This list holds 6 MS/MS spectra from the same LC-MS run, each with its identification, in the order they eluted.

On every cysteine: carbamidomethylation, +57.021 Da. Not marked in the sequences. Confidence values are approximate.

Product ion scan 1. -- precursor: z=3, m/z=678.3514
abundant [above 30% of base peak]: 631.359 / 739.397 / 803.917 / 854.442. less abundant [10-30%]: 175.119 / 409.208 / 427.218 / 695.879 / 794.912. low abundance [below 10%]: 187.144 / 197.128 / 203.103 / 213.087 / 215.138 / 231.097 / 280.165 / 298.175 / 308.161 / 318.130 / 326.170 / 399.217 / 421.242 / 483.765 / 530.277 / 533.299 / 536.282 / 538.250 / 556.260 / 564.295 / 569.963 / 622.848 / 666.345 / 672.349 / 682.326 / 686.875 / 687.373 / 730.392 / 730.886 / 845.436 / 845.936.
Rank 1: (-17.03)-QTLTESEPVVKRPGESHR
Chance of being right: 0.99
Fragment matches: y1 175.119 | y6 682.326 | y8++ 483.765 | y9++ 533.299 | y11++ 631.359 | y12++ 695.879 | y13++ 739.397 | y14++ 803.917 | y15++ 854.442 | y15+++ 569.963 | b2 213.087 | b3 326.170 | b4 427.218 | b5 556.260 | y11-NH3++ 622.848 | y12-H2O++ 686.875 | y12-NH3++ 687.373 | y13-H2O++ 730.392 | y13-NH3++ 730.886 | y14-H2O++ 794.912 | y15-H2O++ 845.436 | y15-NH3++ 845.936 | b3-H2O 308.161 | b4-H2O 409.208 | b5-H2O 538.250 | a3 298.175 | p-H2O+++ 672.349 | TL-CO internal 187.144 | PV internal 197.128 | TE-CO internal 203.103 | TL internal 215.138 | TE internal 231.097 | TES internal 318.130

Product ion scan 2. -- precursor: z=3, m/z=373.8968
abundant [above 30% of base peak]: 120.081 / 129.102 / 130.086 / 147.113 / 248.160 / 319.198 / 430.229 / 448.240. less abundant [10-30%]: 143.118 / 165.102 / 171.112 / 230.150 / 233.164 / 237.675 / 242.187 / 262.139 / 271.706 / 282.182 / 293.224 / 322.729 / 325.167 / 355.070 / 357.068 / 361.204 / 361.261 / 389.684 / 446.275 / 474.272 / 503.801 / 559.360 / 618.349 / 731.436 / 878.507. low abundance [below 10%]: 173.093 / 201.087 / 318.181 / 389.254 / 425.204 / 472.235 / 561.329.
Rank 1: LKFLGLEATK
Chance of being right: 0.99
Fragment matches: y1 147.113 | y2 248.160 | y3 319.198 | y4 448.240 | y5 561.329 | y6 618.349 | y7 731.436 | y8 878.507 | y9++ 503.801 | b2 242.187 | b3 389.254 | b5 559.360 | y1-H2O 129.102 | y1-NH3 130.086 | y2-H2O 230.150 | y4-H2O 430.229 | a3 361.261 | LG-CO internal 143.118 | LG internal 171.112 | AT internal 173.093 | EA internal 201.087 | FLG internal 318.181 | KFLG internal 446.275 | imm(F) 120.081

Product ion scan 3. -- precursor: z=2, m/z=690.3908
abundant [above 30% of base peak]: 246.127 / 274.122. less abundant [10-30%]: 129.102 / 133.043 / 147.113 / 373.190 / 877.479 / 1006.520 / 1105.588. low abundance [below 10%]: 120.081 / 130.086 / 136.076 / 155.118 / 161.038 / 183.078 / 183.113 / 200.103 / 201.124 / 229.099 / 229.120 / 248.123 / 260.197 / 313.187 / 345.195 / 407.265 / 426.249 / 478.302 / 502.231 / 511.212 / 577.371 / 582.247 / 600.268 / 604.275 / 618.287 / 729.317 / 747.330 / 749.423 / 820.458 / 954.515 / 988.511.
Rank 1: AQLLTTSYELLK
Chance of being right: 0.90
Fragment matches: y1 147.113 | y2 260.197 | y8 954.515 | b2 200.103 | b3 313.187 | y1-H2O 129.102 | y1-NH3 130.086 | b2-NH3 183.078 | imm(Y) 136.076
Another precursor seems to contribute: CLVEGAGDVAFIK/2 at m/z 689.85, with b2 274.122 | b3 373.190 | y3 407.265 | y4 478.302 | b4 502.231 | y5 577.371 | y7 749.423 | y8 820.458 | y9 877.479 | y10 1006.520 | y11 1105.588

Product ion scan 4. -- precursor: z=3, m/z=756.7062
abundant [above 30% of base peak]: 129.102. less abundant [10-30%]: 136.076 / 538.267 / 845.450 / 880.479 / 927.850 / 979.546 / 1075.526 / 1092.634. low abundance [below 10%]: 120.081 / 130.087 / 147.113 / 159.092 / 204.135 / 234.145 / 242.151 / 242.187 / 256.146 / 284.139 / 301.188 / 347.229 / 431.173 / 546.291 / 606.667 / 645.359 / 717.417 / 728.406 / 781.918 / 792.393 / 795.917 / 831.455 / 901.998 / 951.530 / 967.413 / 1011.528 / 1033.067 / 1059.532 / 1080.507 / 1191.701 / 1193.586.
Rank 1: SSYTKPMDGLLPWM(+15.99)VGGEVGK
Chance of being right: 0.90
Fragment matches: y1 147.113 | y2 204.135 | y6 546.291 | y7 645.359 | y8 792.393 | y10 1075.526 | y10++ 538.267 | b5++ 284.139 | b9 967.413 | b10 1080.507 | b11 1193.586 | y1-H2O 129.102 | y1-NH3 130.087 | y10-CH4SO 1011.528 | PWM(+15.99) internal 431.173 | imm(Y) 136.076 | imm(W) 159.092

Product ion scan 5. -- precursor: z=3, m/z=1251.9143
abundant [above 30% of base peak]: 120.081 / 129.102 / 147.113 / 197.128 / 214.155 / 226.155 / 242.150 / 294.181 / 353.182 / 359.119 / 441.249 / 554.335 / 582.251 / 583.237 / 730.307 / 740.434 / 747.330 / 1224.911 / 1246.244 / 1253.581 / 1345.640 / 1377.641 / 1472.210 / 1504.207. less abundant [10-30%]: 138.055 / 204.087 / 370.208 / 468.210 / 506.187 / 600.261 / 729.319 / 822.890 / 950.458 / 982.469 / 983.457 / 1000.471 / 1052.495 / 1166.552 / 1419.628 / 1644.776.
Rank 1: QIQDDFPGVPTHLDSAVECPKGECM(+15.99)ADSVLFFK
Chance of being right: 0.90
Fragment matches: y1 147.113 | y2 294.181 | y3 441.249 | y4 554.335 | y6 740.434 | y12 1419.628 | y14 1644.776 | y14++ 822.890 | y24++ 1377.641 | y27++ 1504.207 | b2 242.150 | b3 370.208 | b5 600.261 | b6 747.330 | b9 1000.471 | y1-H2O 129.102 | y24-CH4SO++ 1345.640 | y27-CH4SO++ 1472.210 | b3-NH3 353.182 | b4-NH3 468.210 | b5-H2O 582.251 | b5-NH3 583.237 | b6-H2O 729.319 | b6-NH3 730.307 | b9-H2O 982.469 | a2 214.155 | p-NH3+++ 1246.244 | VP internal 197.128 | PK internal 226.155 | QDD internal 359.119 | QDDF internal 506.187 | imm(F) 120.081

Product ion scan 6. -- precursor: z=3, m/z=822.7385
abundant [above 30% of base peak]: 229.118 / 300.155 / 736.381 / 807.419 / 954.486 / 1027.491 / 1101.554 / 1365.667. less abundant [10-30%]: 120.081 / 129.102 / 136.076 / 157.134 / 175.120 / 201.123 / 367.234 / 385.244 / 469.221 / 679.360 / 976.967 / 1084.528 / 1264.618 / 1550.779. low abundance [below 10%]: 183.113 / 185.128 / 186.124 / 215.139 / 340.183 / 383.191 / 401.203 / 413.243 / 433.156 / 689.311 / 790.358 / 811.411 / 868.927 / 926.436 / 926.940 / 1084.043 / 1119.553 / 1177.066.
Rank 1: IDAITTDDAGKTYFFAGPIYMR
Chance of being right: 0.99
Fragment matches: y1 175.120 | y3 469.221 | y5 679.360 | y5++ 340.183 | y6 736.381 | y7 807.419 | y8 954.486 | y10 1264.618 | y13 1550.779 | y14++ 811.411 | y15++ 868.927 | y16++ 926.436 | y17++ 976.967 | y18++ 1027.491 | y19++ 1084.043 | y20++ 1119.553 | y21++ 1177.066 | b2 229.118 | b3 300.155 | b4 413.243 | b11 1101.554 | b13 1365.667 | b11-NH3 1084.528 | a2 201.123 | a4 385.244 | AI-CO internal 157.134 | AI internal 185.128 | GK internal 186.124 | IT internal 215.139 | DAIT internal 401.203 | TTDD internal 433.156 | imm(F) 120.081 | imm(Y) 136.076 | y16++ M+1 926.940

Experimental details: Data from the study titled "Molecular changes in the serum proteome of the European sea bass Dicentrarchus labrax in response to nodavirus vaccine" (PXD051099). Sample: Dicentrarchus labrax. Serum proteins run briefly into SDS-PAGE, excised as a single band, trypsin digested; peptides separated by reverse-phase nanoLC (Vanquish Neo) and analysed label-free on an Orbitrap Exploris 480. Sample details: material: blood serum. Enzymatic digestion was performed using trypsin. Spectra from Orbitrap Exploris 480.